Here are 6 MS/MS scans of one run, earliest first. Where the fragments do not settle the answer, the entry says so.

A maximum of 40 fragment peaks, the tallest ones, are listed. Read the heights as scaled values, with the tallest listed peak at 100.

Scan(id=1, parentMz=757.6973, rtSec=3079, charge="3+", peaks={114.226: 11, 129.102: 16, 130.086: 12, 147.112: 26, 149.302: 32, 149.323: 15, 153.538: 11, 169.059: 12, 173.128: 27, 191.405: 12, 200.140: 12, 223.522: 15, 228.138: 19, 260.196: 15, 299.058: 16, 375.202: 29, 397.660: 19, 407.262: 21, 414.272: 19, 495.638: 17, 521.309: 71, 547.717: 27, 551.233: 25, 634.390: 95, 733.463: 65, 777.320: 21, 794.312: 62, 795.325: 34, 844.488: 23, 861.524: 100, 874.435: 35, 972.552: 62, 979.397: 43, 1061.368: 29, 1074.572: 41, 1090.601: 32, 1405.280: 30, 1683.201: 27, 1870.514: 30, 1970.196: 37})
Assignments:
147.112 y1 +K
260.196 y2 +L
407.262 y3 +F
521.309 y4 +N
634.390 y5 +I
733.463 y6 +V
861.524 y7 +Q
551.233 b5
794.312 b7 +QN[Deamidated]
397.660 b7(2+)
979.397 b9 +GQ
547.717 b10(2+) +D
129.102 y1-H2O
130.086 y1-NH3
844.488 y7-NH3
972.552 y8-NH3
169.059 b2-NH3
375.202 internal-INF
Peptide call: ANNHNQN[Deamidated]GQDSTQQVINFLK
Confidence in the match: probable, 95%
Explained intensity: 58%

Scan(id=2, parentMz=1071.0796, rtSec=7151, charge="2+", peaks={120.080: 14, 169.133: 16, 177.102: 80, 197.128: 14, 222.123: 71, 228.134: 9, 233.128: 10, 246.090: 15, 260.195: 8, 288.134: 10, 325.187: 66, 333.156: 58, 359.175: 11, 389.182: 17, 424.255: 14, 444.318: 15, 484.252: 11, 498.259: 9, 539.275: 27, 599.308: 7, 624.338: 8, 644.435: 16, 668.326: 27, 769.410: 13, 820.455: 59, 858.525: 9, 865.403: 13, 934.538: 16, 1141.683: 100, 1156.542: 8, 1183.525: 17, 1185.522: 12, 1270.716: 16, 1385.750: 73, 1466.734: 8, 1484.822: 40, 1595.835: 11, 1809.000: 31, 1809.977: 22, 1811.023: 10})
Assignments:
260.195 y2 +LK
444.318 y4 +AI
644.435 y6 +TV
858.525 y8 +VD
1141.683 y11 +PSV
1270.716 y12 +E
1385.750 y13 +D
1484.822 y14 +V
1809.000 y17 +PVQ
333.156 b2 +[Carbamidomethyl]-FQ
177.102 a1
169.133 internal-PV-CO
197.128 internal-PV
228.134 internal-VQ
325.187 internal-QPV
424.255 internal-PVQV
498.259 internal-PSVVD
668.326 internal-PVQVDE
120.080 imm F
Peptide call: [Carbamidomethyl]-FQPVQVDEPSVVDTVAILK
Confidence in the match: favoured, 65%
Runners-up: something else, outside chance, 35%

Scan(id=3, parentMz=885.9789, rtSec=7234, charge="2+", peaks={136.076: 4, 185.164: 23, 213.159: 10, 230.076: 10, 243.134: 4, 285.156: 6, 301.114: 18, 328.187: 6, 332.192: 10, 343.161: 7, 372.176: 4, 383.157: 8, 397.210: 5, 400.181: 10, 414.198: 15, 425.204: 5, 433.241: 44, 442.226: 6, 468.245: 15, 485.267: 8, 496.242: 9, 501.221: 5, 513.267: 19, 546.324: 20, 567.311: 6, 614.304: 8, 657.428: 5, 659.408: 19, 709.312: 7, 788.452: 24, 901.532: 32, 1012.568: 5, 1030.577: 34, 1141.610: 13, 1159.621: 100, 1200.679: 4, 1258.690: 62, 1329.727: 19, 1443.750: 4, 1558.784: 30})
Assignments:
332.192 y3 +GQK
433.241 y4 +T
546.324 y5 +I
659.408 y6 +L
788.452 y7 +E
901.532 y8 +L
1030.577 y9 +E
1159.621 y10 +E
1258.690 y11 +V
1329.727 y12 +A
1558.784 y14 +DN
213.159 b2 +VL
328.187 b3 +D
442.226 b4 +N
513.267 b5 +A
1012.568 y9-H2O
1141.610 y10-H2O
425.204 b4-NH3
496.242 b5-NH3
185.164 a2
230.076 internal-DN
243.134 internal-EL
285.156 internal-NAV
301.114 internal-DNA
343.161 internal-LDN
372.176 internal-EEL
400.181 internal-DNAV
414.198 internal-LDNA
501.221 internal-EELE
Peptide call: VLDNAVEELELITGQK
Confidence in the match: secure, 99%
Explained intensity: 88%
Protein match: Large ribosomal subunit protein uL5 (rplE, Q99S33)
Location: 49-64

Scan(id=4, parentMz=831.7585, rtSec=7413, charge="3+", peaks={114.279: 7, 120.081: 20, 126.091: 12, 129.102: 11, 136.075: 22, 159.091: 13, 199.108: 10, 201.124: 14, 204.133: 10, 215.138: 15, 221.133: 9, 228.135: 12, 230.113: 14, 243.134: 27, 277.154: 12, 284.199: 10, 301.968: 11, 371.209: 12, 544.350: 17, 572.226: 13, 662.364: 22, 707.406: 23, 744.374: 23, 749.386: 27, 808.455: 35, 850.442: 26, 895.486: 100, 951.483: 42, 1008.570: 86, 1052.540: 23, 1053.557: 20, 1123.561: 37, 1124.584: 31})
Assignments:
544.350 y4
707.406 y5 +Y
808.455 y6 +T
895.486 y7 +S
1008.570 y8 +I
243.134 b2 +LE
744.374 b6
129.102 y1-H2O
215.138 a2
199.108 internal-PT
201.124 internal-IS
284.199 internal-K[Acetyl]L
371.209 internal-LWA
126.091 imm K(ac)-NH3
136.075 imm Y
159.091 imm W
Peptide call: LELWAMPTEDEAVISTYNK[Acetyl]LK
Confidence in the match: uncertain, 40%
Runners-up: something else, uncertain, 60%

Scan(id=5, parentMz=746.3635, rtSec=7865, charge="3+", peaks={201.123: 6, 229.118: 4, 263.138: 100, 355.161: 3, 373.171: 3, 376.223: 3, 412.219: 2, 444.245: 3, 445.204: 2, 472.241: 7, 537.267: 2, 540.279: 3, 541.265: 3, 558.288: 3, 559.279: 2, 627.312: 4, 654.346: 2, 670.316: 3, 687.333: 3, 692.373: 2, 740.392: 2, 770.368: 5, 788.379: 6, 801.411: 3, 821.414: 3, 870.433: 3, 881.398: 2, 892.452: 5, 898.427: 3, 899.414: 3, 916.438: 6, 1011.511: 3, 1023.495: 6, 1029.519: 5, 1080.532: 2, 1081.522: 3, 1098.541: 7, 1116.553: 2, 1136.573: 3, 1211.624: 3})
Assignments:
692.373 y5
821.414 y6 +E
892.452 y7 +A
1023.495 y8 +M
1136.573 y9 +I
Peptide call: NP[Oxidation]DTDAISSAIIMAEFEQLR
Confidence in the match: outside chance, 25%
Runners-up: NPDTDAISSAIIM[Oxidation]AEFEQLR, outside chance, 10%; something else, favoured, 65%
The peaks do not settle the modification site.

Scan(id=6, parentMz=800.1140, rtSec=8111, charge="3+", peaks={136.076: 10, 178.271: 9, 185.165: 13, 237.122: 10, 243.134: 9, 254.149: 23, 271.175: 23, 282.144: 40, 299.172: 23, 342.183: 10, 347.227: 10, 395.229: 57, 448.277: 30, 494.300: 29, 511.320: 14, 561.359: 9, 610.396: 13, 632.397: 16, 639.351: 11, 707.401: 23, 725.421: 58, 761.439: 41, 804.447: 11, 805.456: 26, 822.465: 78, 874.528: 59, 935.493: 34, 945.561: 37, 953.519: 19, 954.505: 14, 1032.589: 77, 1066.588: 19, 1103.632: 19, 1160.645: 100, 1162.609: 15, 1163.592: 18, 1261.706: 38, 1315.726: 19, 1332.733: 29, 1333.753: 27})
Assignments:
347.227 y3 +SLK
448.277 y4 +T
561.359 y5 +I
632.397 y6 +A
761.439 y7 +E
874.528 y8 +I
945.561 y9 +A
1032.589 y10 +S
1103.632 y11 +A
1160.645 y12 +G
1261.706 y13 +T
1332.733 y14 +A
299.172 b2 +[Carbamidomethyl]-QI
511.320 b4 +IV
610.396 b5 +V
725.421 b6 +D
822.465 b7 +P
953.519 b8 +M
1066.588 b9 +L
1315.726 y14-NH3
282.144 b2-NH3
395.229 b3-NH3
494.300 b4-NH3
707.401 b6-H2O
804.447 b7-H2O
805.456 b7-NH3
935.493 b8-H2O
271.175 a2
243.134 internal-IE
342.183 internal-PML
Peptide call: [Carbamidomethyl]-QIIVVDPMLATGASAIEAITSLK
Confidence in the match: outside chance, 30%
Runners-up: something else, favoured, 70%

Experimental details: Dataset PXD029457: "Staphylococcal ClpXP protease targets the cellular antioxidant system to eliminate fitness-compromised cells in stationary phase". The sample is from Staphylococcus aureus. Proteins were digested with trypsin. For these measurements the instrument was Orbitrap Fusion Lumos.